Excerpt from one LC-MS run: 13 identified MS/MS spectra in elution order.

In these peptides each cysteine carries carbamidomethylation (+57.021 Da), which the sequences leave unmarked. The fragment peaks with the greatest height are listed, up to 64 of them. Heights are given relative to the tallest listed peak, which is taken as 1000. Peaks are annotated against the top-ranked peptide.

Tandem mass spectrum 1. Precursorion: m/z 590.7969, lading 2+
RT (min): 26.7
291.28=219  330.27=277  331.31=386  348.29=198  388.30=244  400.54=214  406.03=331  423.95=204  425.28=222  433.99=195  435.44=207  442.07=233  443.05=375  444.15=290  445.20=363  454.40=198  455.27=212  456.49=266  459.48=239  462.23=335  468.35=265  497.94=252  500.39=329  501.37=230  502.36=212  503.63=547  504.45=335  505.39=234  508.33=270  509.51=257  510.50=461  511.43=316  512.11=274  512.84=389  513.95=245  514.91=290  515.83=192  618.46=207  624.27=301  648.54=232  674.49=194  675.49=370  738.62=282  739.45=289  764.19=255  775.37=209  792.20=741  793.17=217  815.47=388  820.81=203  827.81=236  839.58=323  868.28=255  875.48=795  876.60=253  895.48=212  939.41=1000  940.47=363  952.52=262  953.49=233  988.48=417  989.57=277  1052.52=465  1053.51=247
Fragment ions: 388.30: b7^2 or y4-H2O; 425.28: b4-NH3; 624.27: y6; 739.45: y7; 775.37: b7; 868.28: y8; 939.41: y9; 940.47: y9 iso1; 1052.52: y10; 1053.51: y10 iso1
Potential peptides:
  KLAEDAM(+15.99)TASK, 0.99

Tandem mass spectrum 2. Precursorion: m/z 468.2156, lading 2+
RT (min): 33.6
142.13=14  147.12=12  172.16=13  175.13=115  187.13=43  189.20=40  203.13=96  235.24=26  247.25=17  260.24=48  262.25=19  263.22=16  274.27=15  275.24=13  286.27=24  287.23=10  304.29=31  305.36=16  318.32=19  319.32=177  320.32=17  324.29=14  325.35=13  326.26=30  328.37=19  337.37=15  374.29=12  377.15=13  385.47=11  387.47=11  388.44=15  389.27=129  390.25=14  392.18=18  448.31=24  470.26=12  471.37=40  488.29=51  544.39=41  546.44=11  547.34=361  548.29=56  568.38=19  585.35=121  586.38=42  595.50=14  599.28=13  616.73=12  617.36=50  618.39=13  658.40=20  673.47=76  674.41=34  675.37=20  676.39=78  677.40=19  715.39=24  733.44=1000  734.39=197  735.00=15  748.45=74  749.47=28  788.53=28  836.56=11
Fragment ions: 175.13: a2 or y1; 203.13: b2; 260.24: b3; 319.32: y3; 389.27: b4; 390.25: b4 iso1; 448.31: y4; 488.29: b5; 547.34: y5; 548.29: y5 iso1; 617.36: b6; 618.39: b6 iso1; 674.41: b7; 675.37: b7 iso1; 676.39: y6; 677.40: y6 iso1; 715.39: y7-H2O; 733.44: y7; 734.39: y7 iso1
Potential peptides:
  AMGEVEGSR, 0.99

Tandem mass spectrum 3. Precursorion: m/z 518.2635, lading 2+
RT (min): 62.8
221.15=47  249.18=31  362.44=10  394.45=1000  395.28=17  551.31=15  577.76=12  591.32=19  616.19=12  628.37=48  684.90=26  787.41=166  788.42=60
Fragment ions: 221.15: a2; 249.18: b2; 394.45: y7^2; 628.37: b6-NH3; 787.41: y7; 788.42: y7 iso1
Potential peptides:
  TFPVEAPM(+15.99)K, 0.90

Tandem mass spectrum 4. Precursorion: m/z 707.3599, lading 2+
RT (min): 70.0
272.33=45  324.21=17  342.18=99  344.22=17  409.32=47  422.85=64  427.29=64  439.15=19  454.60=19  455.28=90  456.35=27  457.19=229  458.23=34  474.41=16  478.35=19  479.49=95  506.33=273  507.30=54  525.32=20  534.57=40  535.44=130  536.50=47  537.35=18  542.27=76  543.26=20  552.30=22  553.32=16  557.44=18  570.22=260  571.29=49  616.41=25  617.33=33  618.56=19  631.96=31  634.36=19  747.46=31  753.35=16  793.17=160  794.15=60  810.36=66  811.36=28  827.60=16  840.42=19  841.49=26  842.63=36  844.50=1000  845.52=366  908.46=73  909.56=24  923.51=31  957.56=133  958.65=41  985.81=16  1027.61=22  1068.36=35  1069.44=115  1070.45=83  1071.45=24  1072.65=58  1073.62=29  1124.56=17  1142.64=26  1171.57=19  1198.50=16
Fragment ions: 272.33: y2; 324.21: b3-H2O; 342.18: b3; 409.32: y3; 422.85: y7^2; 439.15: b4-H2O; 457.19: b4; 458.23: b4 iso1; 479.49: y8^2; 506.33: y4; 507.30: y4 iso1; 542.27: a5; 552.30: b5-H2O; 570.22: b5; 571.29: b5 iso1; 616.41: y5-H2O; 617.33: y5-NH3; 634.36: y5; 747.46: y6; 844.50: y7; 845.52: y7 iso1; 908.46: b8; 909.56: b8 iso1; 957.56: y8; 958.65: y8 iso1; 1072.65: y9; 1073.62: y9 iso1; 1124.56: b10-H2O; 1142.64: b10
Potential peptides:
  DPEDIPLQPHPR, 0.99

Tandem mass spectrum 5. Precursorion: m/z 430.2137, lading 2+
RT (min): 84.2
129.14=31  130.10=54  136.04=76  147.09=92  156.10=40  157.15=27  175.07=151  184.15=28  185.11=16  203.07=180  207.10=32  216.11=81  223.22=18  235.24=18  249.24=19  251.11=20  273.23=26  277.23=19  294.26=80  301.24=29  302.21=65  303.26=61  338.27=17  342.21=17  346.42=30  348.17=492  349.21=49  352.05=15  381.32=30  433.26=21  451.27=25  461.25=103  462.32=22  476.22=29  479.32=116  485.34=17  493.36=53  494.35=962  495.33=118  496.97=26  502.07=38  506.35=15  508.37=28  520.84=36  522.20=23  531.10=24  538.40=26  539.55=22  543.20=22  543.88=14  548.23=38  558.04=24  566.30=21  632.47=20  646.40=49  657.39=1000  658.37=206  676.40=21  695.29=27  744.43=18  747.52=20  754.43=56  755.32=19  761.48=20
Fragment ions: 129.14: y1-H2O; 130.10: y1-NH3; 136.04: imm. Y; 147.09: y1; 175.07: a2; 203.07: b2; 294.26: y2; 348.17: b3-H2O; 381.32: y3; 451.27: a4; 461.25: b4-H2O; 462.32: b4-H2O iso1; 479.32: b4; 494.35: y4; 495.33: y4 iso1; 548.23: b5-H2O; 566.30: b5; 657.39: y5; 658.37: y5 iso1; 695.29: b6-H2O
Potential peptides:
  DSYISFK, 0.99

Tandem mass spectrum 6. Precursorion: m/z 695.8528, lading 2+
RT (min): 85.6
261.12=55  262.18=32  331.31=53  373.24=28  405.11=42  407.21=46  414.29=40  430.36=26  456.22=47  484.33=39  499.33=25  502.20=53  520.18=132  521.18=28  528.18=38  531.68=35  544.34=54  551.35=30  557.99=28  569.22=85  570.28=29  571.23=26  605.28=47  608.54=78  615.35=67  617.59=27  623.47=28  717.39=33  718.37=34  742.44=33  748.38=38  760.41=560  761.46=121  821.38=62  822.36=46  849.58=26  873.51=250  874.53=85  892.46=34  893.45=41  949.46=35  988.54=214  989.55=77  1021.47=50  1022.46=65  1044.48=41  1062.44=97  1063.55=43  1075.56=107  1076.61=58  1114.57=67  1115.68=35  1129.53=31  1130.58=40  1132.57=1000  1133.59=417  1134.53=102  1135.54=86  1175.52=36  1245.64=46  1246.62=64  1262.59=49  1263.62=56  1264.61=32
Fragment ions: 373.24: y3-H2O; 499.33: b4; 717.39: b6; 821.38: y6; 892.46: y7; 1021.47: y8; 1129.53: b9; 1245.64: y10-NH3; 1262.59: y10
Potential peptides:
  KQIEAFPWEDK, 0.90

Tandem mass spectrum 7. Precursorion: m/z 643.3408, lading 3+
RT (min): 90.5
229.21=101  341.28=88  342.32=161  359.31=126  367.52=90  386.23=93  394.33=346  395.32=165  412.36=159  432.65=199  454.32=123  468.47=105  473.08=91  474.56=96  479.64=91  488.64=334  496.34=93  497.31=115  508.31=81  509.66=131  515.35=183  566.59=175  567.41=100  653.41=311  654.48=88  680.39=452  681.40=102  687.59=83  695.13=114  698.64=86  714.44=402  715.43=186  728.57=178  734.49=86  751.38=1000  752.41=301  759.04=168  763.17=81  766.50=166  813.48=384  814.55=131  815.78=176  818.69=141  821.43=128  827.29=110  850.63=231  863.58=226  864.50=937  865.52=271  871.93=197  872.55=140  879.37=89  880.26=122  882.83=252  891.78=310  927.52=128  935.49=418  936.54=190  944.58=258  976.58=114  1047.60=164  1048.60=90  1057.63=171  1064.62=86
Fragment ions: 386.23: y3-H2O; 394.33: b4-H2O; 412.36: b4; 468.47: y8^2; 497.31: b9^2; 680.39: y5; 681.40: y5 iso1; 695.13: y12^2; 698.64: b13^2; 734.49: b7-H2O; 751.38: y6; 759.04: y13^2; 763.17: b14^2; 815.78: y14^2; 864.50: y7; 865.52: y7 iso1; 871.93: y15^2; 891.78: b16^2; 935.49: y8; 936.54: y8 iso1; 1064.62: b10
Potential peptides:
  QGLLKPDQLALAM(+15.99)EEQK, 0.99

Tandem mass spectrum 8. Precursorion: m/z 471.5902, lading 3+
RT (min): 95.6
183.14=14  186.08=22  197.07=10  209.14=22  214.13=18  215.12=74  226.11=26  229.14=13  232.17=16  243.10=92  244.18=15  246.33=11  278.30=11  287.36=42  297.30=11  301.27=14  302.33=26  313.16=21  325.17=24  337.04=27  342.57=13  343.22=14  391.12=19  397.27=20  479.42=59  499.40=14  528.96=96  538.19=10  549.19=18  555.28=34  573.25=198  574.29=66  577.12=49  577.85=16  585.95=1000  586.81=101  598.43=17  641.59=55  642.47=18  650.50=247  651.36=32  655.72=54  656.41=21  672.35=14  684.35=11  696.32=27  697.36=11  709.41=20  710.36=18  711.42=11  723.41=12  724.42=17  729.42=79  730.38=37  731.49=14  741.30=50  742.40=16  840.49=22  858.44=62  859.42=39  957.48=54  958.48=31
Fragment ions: 215.12: a2; 243.10: b2; 479.42: y9^2; 528.96: y10^2; 573.25: y5; 574.29: y5 iso1; 585.95: y11^2; 650.50: y12^2; 672.35: y6; 684.35: b6; 729.42: y7; 730.38: y7 iso1; 741.30: b7; 742.40: b7 iso1; 840.49: b8; 858.44: y8; 859.42: y8 iso1; 957.48: y9; 958.48: y9 iso1
Potential peptides:
  LENVVEGVFAHAK, 0.99

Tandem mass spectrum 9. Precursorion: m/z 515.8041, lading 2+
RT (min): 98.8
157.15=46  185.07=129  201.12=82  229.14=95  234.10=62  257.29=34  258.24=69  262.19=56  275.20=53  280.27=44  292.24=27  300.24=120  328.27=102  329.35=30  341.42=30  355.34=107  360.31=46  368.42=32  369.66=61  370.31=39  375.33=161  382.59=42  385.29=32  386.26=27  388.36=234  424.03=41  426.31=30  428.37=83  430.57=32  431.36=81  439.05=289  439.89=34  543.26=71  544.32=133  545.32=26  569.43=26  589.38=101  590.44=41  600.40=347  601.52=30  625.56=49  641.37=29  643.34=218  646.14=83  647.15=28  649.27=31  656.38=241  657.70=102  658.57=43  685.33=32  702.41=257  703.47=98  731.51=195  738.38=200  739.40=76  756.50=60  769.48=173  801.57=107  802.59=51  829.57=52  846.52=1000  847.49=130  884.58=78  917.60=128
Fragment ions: 157.15: a2; 185.07: b2; 257.29: y2-H2O; 258.24: y2-NH3; 275.20: y2; 300.24: b3; 370.31: y3-H2O; 388.36: y3; 431.36: b4; 544.32: b5; 545.32: b5 iso1; 600.40: y5; 601.52: y5 iso1; 643.34: b6; 731.51: y6; 738.38: b7-H2O; 739.40: b7-H2O iso1; 756.50: b7; 829.57: y7-NH3; 846.52: y7; 847.49: y7 iso1; 884.58: b8; 917.60: y8
Potential peptides:
  LADMLVLQK, 0.99

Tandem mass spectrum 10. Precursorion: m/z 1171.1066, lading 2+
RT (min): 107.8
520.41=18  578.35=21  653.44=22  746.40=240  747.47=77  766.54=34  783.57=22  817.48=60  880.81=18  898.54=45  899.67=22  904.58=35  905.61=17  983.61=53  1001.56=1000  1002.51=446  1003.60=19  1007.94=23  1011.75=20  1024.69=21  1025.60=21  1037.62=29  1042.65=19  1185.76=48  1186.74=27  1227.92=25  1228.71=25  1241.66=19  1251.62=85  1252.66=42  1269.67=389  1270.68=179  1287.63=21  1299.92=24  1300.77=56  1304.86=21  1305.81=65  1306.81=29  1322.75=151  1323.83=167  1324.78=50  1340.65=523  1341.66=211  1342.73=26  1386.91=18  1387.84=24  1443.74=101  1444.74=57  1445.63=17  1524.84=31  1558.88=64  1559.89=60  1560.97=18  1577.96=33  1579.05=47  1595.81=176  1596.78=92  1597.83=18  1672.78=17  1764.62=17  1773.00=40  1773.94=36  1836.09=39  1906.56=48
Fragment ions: 578.35: y6; 653.44: b6-NH3; 746.40: y8; 747.47: y8 iso1; 766.54: b7-NH3; 783.57: b7; 817.48: y9; 898.54: b8; 899.67: b8 iso1; 904.58: y10; 905.61: y10 iso1; 983.61: y11-H2O; 1001.56: y11; 1002.51: y11 iso1; 1024.69: b10-H2O; 1025.60: b10-NH3; 1042.65: b10; 1185.76: y13; 1186.74: y13 iso1; 1251.62: b12-H2O; 1269.67: b12; 1270.68: b12 iso1; 1322.75: b13-H2O; 1323.83: b13-NH3; 1324.78: b13-NH3 iso1; 1340.65: b13; 1341.66: b13 iso1; 1443.74: y16; 1444.74: y16 iso1; 1524.84: b15; 1558.88: y17; 1559.89: y17 iso1; 1577.96: b16-H2O; 1595.81: b16; 1596.78: b16 iso1; 1773.00: y19; 1773.94: y19 iso1
Potential peptides:
  VVEQITLDGSNIAPSAPAAASSSR, 0.99

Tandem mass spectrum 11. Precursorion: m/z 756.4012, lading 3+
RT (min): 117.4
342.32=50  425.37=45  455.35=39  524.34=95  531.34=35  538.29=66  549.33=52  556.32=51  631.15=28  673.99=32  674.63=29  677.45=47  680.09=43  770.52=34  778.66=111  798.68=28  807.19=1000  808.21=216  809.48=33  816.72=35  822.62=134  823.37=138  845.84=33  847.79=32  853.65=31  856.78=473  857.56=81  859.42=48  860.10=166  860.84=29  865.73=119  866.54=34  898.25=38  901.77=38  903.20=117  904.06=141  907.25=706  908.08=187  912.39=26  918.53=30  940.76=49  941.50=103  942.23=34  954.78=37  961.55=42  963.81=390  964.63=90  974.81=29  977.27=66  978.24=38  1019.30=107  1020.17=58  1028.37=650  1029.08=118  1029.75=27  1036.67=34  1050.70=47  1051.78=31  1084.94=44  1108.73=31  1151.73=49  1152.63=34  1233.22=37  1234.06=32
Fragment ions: 556.32: b5; 778.66: y14^2; 807.19: y15^2; 856.78: y16^2; 907.25: y9; 908.08: y9 iso1; 963.81: y18^2; 1028.37: y19^2
Potential peptides:
  VLELTVGNEEFEVIPGHSAVK, 0.99

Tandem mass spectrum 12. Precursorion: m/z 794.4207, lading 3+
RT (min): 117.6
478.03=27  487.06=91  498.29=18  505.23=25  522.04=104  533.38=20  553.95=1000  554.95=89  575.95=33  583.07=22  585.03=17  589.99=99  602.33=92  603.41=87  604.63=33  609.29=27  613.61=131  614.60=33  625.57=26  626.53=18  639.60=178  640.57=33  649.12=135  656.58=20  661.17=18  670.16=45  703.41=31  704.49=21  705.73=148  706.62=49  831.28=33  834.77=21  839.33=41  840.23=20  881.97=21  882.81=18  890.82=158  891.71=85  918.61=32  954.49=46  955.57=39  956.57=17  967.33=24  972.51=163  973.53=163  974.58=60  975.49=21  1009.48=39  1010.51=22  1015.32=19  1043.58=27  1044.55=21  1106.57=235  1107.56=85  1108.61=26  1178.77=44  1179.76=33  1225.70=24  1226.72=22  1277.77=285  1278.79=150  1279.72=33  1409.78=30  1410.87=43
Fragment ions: 487.06: y9^2 or y4-H2O; 505.23: y4; 602.33: y5; 613.61: b11^2; 670.16: b12^2; 703.41: y6; 705.73: b13^2; 890.82: b17^2; 954.49: y9-H2O; 972.51: y9; 1043.58: y10; 1044.55: y10 iso1; 1225.70: b11; 1226.72: b11 iso1; 1409.78: b13
Potential peptides:
  IAEDRGLDLLEIAPTATPPTCK, 0.90

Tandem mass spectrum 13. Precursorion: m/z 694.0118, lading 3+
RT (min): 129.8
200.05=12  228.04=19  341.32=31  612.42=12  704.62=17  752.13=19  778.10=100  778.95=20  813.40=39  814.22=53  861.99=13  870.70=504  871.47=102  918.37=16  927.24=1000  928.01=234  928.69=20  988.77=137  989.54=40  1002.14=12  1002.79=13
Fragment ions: 341.32: b3; 778.10: y13^2; 813.40: y14^2; 870.70: y15^2; 927.24: y16^2; 928.69: b9
Potential peptides:
  NLINAFLAAEDDQFFSHK, 0.90

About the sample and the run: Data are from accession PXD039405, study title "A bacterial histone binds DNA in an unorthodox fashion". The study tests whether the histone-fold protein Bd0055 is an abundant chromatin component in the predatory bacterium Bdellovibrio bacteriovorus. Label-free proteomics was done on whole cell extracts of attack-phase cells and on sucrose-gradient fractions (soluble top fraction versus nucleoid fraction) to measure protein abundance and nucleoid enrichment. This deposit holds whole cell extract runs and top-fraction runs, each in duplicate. Experimental condition: organism: Bdellovibrio bacteriovorus; material: cells; extract: sucrose gradient top fraction (soluble cytosolic proteins); method: LTQ Orbitrap Velos, CID, 120 min stepped gradient. The digesting enzyme was trypsin. Which fragmentation method? CID. Fragment tolerance: 0.5 m/z.